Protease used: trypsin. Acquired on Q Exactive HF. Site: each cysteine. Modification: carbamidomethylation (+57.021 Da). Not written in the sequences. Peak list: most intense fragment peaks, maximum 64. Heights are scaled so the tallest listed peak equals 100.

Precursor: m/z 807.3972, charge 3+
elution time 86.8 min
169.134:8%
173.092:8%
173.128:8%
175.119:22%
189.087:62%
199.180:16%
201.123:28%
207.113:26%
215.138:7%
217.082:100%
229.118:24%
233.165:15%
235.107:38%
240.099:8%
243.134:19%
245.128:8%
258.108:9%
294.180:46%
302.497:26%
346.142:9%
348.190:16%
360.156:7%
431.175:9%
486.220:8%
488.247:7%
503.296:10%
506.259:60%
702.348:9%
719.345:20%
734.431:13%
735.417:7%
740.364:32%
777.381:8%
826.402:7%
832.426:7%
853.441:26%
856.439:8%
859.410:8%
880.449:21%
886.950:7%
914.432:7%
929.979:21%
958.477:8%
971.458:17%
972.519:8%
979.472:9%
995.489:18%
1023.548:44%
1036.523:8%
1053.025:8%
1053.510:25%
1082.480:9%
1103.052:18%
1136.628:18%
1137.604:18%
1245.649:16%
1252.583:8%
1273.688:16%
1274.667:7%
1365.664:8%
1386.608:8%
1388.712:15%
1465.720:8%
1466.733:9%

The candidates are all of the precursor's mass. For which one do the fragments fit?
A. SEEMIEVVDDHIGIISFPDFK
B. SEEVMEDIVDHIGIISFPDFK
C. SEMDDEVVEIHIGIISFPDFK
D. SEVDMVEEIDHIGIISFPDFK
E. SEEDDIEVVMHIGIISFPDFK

SEVDMVEEIDHIGIISFPDFK, option D. Compare the matched b and y ions: 10 for A, 9 for B, 8 for C, 13 for D and 8 for E.

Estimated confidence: high, 99%
Fragment ions:
* 294.180 = y2
* 506.259 = y4
* 740.364 = y6
* 853.441 = y7
* 1023.548 = y9
* 1136.628 = y10
* 1273.688 = y11
* 1388.712 = y12
* 880.449 = y15^2+
* 929.979 = y16^2+
* 995.489 = y17^2+
* 702.348 = y18^3+
* 217.082 = b2
* 431.175 = b4
* 488.247 = y4-H2O
* 189.087 = a2
* 173.128 = internal-IS-CO
* 201.123 = internal-IS
* 207.113 = internal-SF-CO
* 215.138 = internal-EI-CO
* 229.118 = internal-EV
* 235.107 = internal-SF
* 243.134 = internal-EI
* 245.128 = internal-FP
* 346.142 = internal-VDM
* 348.190 = internal-ISF
* 360.156 = internal-MVE